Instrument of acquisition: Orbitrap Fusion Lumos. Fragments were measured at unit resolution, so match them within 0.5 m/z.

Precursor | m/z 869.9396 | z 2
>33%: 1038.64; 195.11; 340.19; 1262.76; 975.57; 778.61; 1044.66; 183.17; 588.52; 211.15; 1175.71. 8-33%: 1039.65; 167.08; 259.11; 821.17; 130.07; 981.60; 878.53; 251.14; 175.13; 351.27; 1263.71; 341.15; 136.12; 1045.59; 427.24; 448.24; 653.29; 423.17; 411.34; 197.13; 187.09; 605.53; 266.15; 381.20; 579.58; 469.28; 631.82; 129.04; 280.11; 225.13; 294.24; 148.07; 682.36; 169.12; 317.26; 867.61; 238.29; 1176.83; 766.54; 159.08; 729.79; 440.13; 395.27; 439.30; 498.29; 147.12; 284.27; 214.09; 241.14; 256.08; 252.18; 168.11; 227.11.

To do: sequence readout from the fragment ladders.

The precursor is at m/z 869.9396, its charge is 2+, and its neutral mass is 1737.865 Da.

Series: y; read from: C-terminus; start: water plus a proton (19.018):
y1 175.13: +156.11 = R
y3 469.28: +294.15 = a gap consistent with F + F, or F + M(+15.99), or M + Y, or M(+15.99) + M(+15.99)
y5 653.29: +184.01 = a gap consistent with A + L/I, or P + S
y6 766.54: +113.25 = L/I
y7 867.61: +101.07 = T
y8 981.60: +113.99 = N
y9 1038.64: +57.04 = G
y10 1175.71: +137.07 = H
y11 1262.76: +87.05 = S
Subtract the last y ion from the whole peptide (MH+): 476.11 = residues left unassigned

The steps fix [476.11]SHGNTL[184.01][294.15]R, where a mass stands for residues that they leave open. Any L could be I.

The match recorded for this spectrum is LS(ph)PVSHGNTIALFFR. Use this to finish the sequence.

LS(ph)PV weighs 476.204, for the gap of 476.11.
AL weighs 184.121, for the gap of 184.01.
FF weighs 294.137, for the gap of 294.15.
Whole peptide: calculated 1737.860 Da, measured 1737.865.

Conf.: 0.99
Matched peaks:
- 175.13: y1+
- 183.17: b2-H3PO4+
- 469.28: y3+
- 588.52: y10++
- 631.82: y11++
- 653.29: y5+
- 766.54: y6+
- 821.17: prec-H3PO4++
- 867.61: y7+
- 981.60: y8+
- 1038.64: y9+
- 1039.65: y9+ isotope
- 1175.71: y10+
- 1176.83: y10+ isotope
- 1262.76: y11+
- 1263.71: y11+ isotope